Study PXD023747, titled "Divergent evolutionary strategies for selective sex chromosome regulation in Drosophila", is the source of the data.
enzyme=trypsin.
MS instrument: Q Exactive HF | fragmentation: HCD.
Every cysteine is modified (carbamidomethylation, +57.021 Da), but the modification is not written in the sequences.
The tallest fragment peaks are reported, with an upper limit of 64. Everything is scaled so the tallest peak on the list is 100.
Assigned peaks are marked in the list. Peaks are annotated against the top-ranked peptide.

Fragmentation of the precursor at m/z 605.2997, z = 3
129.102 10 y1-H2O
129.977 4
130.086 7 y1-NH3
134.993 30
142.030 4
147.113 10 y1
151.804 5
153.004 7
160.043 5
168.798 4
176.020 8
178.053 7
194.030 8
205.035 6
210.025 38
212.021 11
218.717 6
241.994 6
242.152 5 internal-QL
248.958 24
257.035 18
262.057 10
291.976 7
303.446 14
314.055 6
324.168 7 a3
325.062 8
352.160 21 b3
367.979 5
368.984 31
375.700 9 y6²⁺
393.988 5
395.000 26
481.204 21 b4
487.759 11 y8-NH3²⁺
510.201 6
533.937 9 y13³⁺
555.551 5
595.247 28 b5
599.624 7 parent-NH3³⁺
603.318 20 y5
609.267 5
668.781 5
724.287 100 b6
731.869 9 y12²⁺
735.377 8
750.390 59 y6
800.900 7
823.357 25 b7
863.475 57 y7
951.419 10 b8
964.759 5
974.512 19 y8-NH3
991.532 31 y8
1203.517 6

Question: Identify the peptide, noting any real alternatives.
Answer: (ac)-TAHENEVQLFNRGEK, confident, 99%